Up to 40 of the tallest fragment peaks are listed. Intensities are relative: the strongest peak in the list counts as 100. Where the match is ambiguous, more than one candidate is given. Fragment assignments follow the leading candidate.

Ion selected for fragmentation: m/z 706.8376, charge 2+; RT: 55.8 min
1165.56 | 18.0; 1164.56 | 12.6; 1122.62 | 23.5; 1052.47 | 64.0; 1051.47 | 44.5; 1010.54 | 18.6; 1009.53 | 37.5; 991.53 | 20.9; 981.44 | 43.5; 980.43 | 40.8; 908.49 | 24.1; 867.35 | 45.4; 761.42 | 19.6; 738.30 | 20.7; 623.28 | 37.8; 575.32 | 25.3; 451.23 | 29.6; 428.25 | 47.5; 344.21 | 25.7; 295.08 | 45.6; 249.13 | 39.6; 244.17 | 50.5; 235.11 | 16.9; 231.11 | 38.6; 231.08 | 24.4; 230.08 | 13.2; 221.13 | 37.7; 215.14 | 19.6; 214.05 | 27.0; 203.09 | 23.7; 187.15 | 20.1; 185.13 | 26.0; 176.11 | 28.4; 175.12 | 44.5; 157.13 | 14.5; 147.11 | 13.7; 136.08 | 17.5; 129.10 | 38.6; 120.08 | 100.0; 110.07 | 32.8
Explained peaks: 120.08 is imm. F, 867.35 is y7, 1051.47 is y9, 175.12 is y1, 981.44 is y8 isotope, 980.43 is y8, 249.13 is b2, 231.11 is b2-H2O, 623.28 is y5, 221.13 is a2, 451.23 is y3, 738.30 is y6, 1165.56 is y10 isotope, 1164.56 is y10
ID: FTIALEDGDFER [0.99]
Molecular formula: C63H93N15O22 | Calculated mass: 1411.6620 Da | Bonds covered: 8 of 11

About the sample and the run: For digestion, trypsin was used. The experiment used HCD for fragmentation.